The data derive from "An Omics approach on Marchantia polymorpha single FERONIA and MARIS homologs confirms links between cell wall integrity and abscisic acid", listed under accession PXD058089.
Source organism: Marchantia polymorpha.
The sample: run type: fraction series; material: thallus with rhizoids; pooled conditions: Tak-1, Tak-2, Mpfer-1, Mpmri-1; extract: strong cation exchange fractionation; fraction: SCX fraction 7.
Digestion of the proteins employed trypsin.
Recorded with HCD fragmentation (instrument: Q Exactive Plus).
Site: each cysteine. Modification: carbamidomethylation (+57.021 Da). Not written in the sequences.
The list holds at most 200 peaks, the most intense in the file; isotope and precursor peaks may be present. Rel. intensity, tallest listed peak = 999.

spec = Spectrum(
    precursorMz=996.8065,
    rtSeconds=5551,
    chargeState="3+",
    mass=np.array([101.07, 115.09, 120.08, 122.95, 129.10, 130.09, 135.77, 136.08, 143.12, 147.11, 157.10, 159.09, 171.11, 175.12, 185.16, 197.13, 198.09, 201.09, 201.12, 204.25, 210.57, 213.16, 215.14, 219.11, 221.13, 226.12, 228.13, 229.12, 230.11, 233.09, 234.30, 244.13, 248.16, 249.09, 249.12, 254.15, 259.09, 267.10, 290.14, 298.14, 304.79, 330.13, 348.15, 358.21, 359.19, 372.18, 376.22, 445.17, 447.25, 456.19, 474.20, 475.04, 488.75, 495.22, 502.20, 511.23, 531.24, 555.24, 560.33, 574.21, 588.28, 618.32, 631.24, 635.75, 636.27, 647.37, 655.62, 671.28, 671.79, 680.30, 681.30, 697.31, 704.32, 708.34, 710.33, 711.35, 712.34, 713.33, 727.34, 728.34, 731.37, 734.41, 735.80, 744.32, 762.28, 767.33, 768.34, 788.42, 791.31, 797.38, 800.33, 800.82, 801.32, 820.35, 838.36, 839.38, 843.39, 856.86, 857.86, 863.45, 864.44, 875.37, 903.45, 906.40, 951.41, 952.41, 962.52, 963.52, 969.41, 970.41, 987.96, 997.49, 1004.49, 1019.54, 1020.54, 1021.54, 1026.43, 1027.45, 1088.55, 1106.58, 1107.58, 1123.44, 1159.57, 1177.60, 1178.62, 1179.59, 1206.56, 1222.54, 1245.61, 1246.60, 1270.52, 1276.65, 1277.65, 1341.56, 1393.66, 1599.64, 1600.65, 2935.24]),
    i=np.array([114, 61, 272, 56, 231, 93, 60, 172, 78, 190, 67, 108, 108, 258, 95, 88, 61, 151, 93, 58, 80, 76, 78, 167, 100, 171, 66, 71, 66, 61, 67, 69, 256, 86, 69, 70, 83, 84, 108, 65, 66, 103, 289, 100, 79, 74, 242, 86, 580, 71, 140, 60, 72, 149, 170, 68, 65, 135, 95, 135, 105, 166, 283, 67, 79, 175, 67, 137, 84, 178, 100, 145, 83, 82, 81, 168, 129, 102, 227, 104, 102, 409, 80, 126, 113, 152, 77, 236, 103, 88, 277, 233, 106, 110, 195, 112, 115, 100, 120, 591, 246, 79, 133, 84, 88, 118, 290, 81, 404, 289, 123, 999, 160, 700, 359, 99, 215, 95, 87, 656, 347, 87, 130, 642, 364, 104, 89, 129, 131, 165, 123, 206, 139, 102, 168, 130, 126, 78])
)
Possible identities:
- FAEFGQSAMGPM[Oxidation]AEELVASGVESSIAQTK, secure, 99%
Mods: oxidation on M12; Elemental formula: C128H202N32O46S2; Error: +2.8 ppm; Intensity explained: 56%; Measured neutral mass: 2987.398 Da; Residues whose order the peaks leave open: F1-A2, G5-Q6, P11-M12
Assignments: 101.07: imm. Q | 120.08: imm. F | 129.10: y1-H2O | 130.09: y1-NH3 | 143.12: internal VA-CO | 147.11: y1 | 157.10: internal GV | 171.11: internal VA | 185.16: internal LV-CO | 201.09: internal AE | 201.12: internal SI | 213.16: internal LV | 219.11: b2 | 226.12: internal SGV-H2O | 229.12: internal VE | 230.11: internal QT | 244.13: internal SGV | 248.16: y2 | 259.09: internal EE | 330.13: internal AEE | 348.15: b3 | 358.21: y3-H2O | 359.19: y3-NH3 | 372.18: internal EEL | 376.22: y3 | 445.17: internal PM[Oxidation]AE | 447.25: y4 | 495.22: b4 | 560.33: y5 | 574.21: internal PM[Oxidation]AEE | 647.37: y6 | 680.30: b6 | 681.30: b6 iso1 | 734.41: y7 | 767.33: b7 | 768.34: b7 iso1 | 820.35: b8-H2O | 838.36: b8 | 863.45: y8 | 864.44: y8 iso1 | 951.41: b9-H2O | 962.52: y9 | 963.52: y9 iso1 | 969.41: b9 | 970.41: b9 iso1 | 1019.54: y10 | 1020.54: y10 iso1 | 1021.54: y10 iso2 | 1026.43: b10 | 1088.55: y11-H2O | 1106.58: y11 | 1107.58: y11 iso1 | 1159.57: y12-H2O | 1177.60: y12 | 1178.62: y12 iso1 | 1270.52: b12 | 1276.65: y13 | 1277.65: y13 iso1 | 1341.56: b13 | 1599.64: b15 | 1600.65: b15 iso1